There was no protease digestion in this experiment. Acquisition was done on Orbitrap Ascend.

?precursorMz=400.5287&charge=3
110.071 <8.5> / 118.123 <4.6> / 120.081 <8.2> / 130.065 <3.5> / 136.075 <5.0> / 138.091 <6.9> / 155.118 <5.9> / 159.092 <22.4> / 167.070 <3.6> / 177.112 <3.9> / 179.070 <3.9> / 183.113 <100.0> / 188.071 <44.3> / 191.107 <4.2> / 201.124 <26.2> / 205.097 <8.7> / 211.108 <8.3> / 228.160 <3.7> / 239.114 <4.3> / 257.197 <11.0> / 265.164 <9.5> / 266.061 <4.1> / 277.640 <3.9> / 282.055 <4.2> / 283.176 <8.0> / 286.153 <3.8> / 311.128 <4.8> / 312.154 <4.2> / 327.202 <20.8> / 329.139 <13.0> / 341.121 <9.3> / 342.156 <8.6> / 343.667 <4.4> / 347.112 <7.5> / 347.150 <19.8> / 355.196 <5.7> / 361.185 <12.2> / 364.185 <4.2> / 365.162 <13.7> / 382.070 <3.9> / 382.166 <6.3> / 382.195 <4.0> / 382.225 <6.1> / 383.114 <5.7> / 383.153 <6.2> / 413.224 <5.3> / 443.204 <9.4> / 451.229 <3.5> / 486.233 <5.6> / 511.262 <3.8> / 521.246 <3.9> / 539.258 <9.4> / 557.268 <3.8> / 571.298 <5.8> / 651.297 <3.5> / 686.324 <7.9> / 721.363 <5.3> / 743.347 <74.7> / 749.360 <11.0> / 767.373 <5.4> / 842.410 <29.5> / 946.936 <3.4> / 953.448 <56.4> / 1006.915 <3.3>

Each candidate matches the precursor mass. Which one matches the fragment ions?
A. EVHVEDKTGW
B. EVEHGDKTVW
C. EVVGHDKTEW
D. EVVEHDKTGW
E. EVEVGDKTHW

Final answer: E, EVEVGDKTHW. Compare the matched b and y ions: 2 for A, 3 for B, 2 for C, 3 for D and 10 for E.

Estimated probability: 99%
Peaks accounted for: imm H (110.071) | imm W (159.092) | a2 (201.124) | y1 (205.097) | b2-H2O (211.108) | y4-NH3²⁺ (277.640) | y4²⁺ (286.153) | y2 (342.156) | y5²⁺ (343.667) | y3 (443.204) | y8²⁺ (486.233) | y4 (571.298) | y5 (686.324) | y6 (743.347) | y7 (842.410) | y8-H2O (953.448)